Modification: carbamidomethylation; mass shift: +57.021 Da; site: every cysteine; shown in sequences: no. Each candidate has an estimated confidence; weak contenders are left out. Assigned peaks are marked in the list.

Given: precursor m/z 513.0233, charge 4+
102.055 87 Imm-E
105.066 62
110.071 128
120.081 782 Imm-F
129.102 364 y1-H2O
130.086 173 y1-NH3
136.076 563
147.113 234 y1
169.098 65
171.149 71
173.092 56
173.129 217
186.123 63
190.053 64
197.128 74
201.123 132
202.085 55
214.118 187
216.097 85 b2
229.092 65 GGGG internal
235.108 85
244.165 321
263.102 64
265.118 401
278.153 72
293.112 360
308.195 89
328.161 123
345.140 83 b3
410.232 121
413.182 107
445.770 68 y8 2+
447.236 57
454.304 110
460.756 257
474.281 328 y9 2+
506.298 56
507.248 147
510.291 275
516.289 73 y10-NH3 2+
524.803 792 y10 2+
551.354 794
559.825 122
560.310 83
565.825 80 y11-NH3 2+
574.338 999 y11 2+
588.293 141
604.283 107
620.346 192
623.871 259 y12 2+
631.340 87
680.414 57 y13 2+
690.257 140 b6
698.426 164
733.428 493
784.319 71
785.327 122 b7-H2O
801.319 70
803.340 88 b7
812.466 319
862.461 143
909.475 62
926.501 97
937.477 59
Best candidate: SQESEELVVTGGGGLRRFK
Confidence: high
Other contenders: n/a
PTMs: none
Molecular formula: C87H145N27O30
Precursor mass error: -0.5 ppm
Explained intensity: 40%
Cleavages seen: 9 of 18
From protein: Protein piccolo (PCLO, Q9Y6V0)
Location: 1650-1668
Taxon: Homo sapiens
Neutral mass: 2048.064 Da
Residues whose order the peaks leave open: S1-Q2, S4-E6, G12-F18

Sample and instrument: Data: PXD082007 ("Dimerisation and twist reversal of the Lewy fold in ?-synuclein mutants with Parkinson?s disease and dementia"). Species of origin: Homo sapiens. Recorded for this sample: material: brain; extract: sarkosyl-insoluble fraction; clinical group: Parkinson's disease; method: label-free LC-MS/MS, Q Exactive Plus. Protease for the digest: trypsin. Ion dissociation was performed by HCD.